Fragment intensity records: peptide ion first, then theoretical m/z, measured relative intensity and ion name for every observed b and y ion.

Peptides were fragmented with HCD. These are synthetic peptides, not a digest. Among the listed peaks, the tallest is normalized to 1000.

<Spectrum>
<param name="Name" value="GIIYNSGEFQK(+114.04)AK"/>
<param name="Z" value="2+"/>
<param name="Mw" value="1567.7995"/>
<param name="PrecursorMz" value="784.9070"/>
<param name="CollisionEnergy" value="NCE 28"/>
<MZ>147.11 171.11 218.15 284.20 447.26 460.29 504.76 561.30 561.78 588.35 643.31 648.34 699.85 735.41 756.40 834.40 864.46 921.48 1008.51 1122.55 1285.62 1351.66 1398.70</MZ>
<RelativeIntensity>100 230 160 690 100 200 40 40 140 130 460 50 330 290 50 30 150 590 880 1000 900 30 130</RelativeIntensity>
<annotation>"y1+" "b2+" "y2+" "b3+" "b4+" "y3+" "y8++" "b5+" "y9++" "y4+" "y10++" "b6+" "y11++" "y5+" "y12++" "b8+" "y6+" "y7+" "y8+" "y9+" "y10+" "b11+" "y11+"</annotation>
</Spectrum>

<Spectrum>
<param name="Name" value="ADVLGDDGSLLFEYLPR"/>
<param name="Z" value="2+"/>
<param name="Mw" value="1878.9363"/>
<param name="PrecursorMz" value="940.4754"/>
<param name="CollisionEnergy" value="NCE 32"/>
<MZ>175.12 187.07 272.17 286.14 385.26 399.22 456.25 548.32 571.27 677.36 686.30 797.91 824.43 830.35 847.44 937.51 943.44 1050.60 1056.52 1137.63 1194.65 1309.68 1424.71 1481.73 1594.81</MZ>
<RelativeIntensity>100 130 580 1000 230 90 20 310 30 300 30 10 550 30 20 400 20 230 20 130 390 270 190 730 130</RelativeIntensity>
<annotation>"y1+" "b2+" "y2+" "b3+" "y3+" "b4+" "b5+" "y4+" "b6+" "y5+" "b7+" "y14++" "y6+" "b9+" "y15++" "y7+" "b10+" "y8+" "b11+" "y9+" "y10+" "y11+" "y12+" "y13+" "y14+"</annotation>
</Spectrum>

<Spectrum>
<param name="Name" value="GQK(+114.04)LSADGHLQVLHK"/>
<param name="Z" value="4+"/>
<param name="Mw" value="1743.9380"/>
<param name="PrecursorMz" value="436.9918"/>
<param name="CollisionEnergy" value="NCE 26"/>
<MZ>147.11 186.09 214.62 284.17 314.67 369.24 373.21 397.26 402.22 428.23 437.77 466.28 496.32 520.63 523.79 541.31 559.31 561.29 563.31 602.83 624.38 628.34 659.37 674.85 731.39 737.47 931.55</MZ>
<RelativeIntensity>70 150 100 80 30 10 40 40 60 490 70 190 30 160 430 70 590 20 20 1000 70 20 140 10 10 100 20</RelativeIntensity>
<annotation>"y1+" "b2+" "b3++" "y2+" "b5++" "y6++" "y10+++" "y3+" "y11+++" "b3+" "y7++" "y8++" "y4+" "y13+++" "y9++" "b4+" "y10++" "b10++" "y14+++" "y11++" "y5+" "b5+" "y12++" "b12++" "b13++" "y6+" "y8+"</annotation>
</Spectrum>

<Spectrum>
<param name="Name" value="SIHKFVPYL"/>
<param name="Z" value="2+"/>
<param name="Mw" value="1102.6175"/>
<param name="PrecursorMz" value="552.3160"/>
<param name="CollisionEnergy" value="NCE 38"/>
<MZ>132.10 201.12 295.17 338.18 356.71 392.22 405.24 452.26 466.28 491.29 613.35 712.41 766.45 809.47 903.51 972.53</MZ>
<RelativeIntensity>440 150 610 1000 20 540 80 40 480 50 910 450 30 20 40 20</RelativeIntensity>
<annotation>"y1+" "b2+" "y2+" "b3+" "b6++" "y3+" "b7++" "y7++" "b4+" "y4+" "b5+" "b6+" "y6+" "b7+" "y7+" "b8+"</annotation>
</Spectrum>

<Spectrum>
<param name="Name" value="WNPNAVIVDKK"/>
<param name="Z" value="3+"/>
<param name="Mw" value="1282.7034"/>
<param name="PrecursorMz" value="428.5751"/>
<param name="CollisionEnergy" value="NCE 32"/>
<MZ>138.11 147.11 245.16 275.21 301.13 301.70 351.23 390.23 398.18 443.77 489.30 492.30 512.23 583.26 602.39 682.33 701.46 772.49 886.54</MZ>
<RelativeIntensity>30 320 40 960 220 70 20 500 40 10 740 220 100 310 1000 70 190 170 140</RelativeIntensity>
<annotation>"y2++" "y1+" "y4++" "y2+" "b2+" "y5++" "y6++" "y3+" "b3+" "y8++" "y4+" "y9++" "b4+" "b5+" "y5+" "b6+" "y6+" "y7+" "y8+"</annotation>
</Spectrum>

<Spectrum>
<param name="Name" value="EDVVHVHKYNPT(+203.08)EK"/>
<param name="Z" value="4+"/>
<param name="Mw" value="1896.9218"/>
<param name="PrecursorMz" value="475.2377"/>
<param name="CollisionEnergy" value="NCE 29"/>
<MZ>147.11 245.08 276.16 344.15 440.23</MZ>
<RelativeIntensity>1000 440 250 180 680</RelativeIntensity>
<annotation>"y1+" "b2+" "y2+" "b3+" "y9+++"</annotation>
</Spectrum>

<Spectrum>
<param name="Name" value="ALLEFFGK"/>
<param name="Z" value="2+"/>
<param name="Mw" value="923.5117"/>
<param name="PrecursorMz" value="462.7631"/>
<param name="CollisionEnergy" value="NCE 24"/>
<MZ>147.11 185.13 204.13 298.21 351.20 370.70 427.26 498.27 627.31 721.39 740.40 853.48</MZ>
<RelativeIntensity>20 410 70 100 60 80 90 340 530 10 1000 50</RelativeIntensity>
<annotation>"y1+" "b2+" "y2+" "b3+" "y3+" "y6++" "b4+" "y4+" "y5+" "b6+" "y6+" "y7+"</annotation>
</Spectrum>